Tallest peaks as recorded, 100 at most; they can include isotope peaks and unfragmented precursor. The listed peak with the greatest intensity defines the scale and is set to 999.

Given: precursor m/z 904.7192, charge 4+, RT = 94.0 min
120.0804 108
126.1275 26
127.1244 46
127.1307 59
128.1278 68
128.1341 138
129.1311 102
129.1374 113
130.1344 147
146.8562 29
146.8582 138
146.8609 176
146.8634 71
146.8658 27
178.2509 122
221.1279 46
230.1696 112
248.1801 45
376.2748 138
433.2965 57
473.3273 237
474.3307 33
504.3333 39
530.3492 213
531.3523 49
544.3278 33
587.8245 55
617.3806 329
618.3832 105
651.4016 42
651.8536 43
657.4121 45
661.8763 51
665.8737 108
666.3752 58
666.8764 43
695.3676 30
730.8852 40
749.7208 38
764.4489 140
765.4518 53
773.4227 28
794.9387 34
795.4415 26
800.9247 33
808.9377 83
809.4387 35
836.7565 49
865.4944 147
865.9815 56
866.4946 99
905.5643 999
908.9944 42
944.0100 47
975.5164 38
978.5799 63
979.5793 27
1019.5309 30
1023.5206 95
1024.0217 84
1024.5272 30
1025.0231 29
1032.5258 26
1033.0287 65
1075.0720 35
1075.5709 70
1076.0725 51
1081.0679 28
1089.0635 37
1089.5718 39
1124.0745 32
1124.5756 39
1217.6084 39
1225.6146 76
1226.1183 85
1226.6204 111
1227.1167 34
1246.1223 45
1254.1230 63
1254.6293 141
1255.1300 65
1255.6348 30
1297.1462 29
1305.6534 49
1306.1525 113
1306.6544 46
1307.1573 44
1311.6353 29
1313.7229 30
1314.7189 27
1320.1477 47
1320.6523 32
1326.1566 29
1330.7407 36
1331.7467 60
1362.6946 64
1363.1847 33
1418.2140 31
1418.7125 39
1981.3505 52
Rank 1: [+229.1629]-RYRLPSNVDQSALSC[+57.0215]SLSADGMLTFSGPK[+229.1629]
How sure: 0.99
Competing matches: nothing close
Mods: a TMT 6/10/11-plex tag on the N-terminus, carbamidomethylation on C15 and a TMT 6/10/11-plex tag on K29; Chemical formula: C150[13C]8H257N41[15N]2O49S2; Monoisotopic mass: 3614.8591 Da; Bonds covered: 15 of 28; Taxon: Bos taurus; Precursor neutral mass: 3614.848 Da; Residues whose order the peaks leave open: R1-D9, Q10-S11, L13-S14, C15-S16, S18-D20
Explained peaks:
* 120.08 = imm F
* 126.13 = reporter ion
* 127.12 = reporter ion
* 127.13 = reporter ion
* 128.13 = reporter ion
* 128.13 = reporter ion
* 129.13 = reporter ion
* 129.14 = reporter ion
* 130.13 = reporter ion
* 230.17 = intact tag
* 376.27 = y(1)
* 473.33 = y(2)
* 474.33 = y(2) M+1
* 530.35 = y(3)
* 531.35 = y(3) M+1
* 617.38 = y(4)
* 618.38 = y(4) M+1
* 665.87 = b(9)^2
* 666.38 = b(9)^2 M+1
* 666.88 = b(9)^2 M+2
* 764.45 = y(5)
* 765.45 = y(5) M+1
* 773.42 = b(11)^2
* 808.94 = b(12)^2
* 809.44 = b(12)^2 M+1
* 865.49 = y(6)
* 866.49 = y(6) M+1
* 908.99 = b(14)^2
* 978.58 = y(7)
* 979.58 = y(7) M+1
* 1023.52 = b(16)-18^2
* 1024.02 = b(16)-18^2 M+1
* 1024.53 = b(16)-18^2 M+2
* 1025.02 = b(16)-18^2 M+3
* 1032.53 = b(16)^2
* 1089.06 = b(17)^2
* 1089.57 = b(17)^2 M+1
* 1124.07 = b(18)-17^2
* 1124.58 = b(18)-17^2 M+1
* 1225.61 = b(20)^2
* 1226.12 = b(20)^2 M+1
* 1226.62 = b(20)^2 M+2
* 1227.12 = b(20)^2 M+3
* 1254.12 = b(21)^2
* 1254.63 = b(21)^2 M+1
* 1255.13 = b(21)^2 M+2
* 1255.63 = b(21)^2 M+3
* 1313.72 = b(9)-17
* 1314.72 = b(9)-17 M+1
* 1330.74 = b(9)

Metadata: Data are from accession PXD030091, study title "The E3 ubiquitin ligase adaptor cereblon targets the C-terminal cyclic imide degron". Species in the dataset: Homo sapiens and Bos taurus. Sample conditions: material: eye lens; extract: tryptic peptides, high-pH reversed-phase fraction; fraction: 4. Proteins were digested with trypsin. For these measurements the instrument was Orbitrap Fusion Lumos and fragmentation was done by HCD.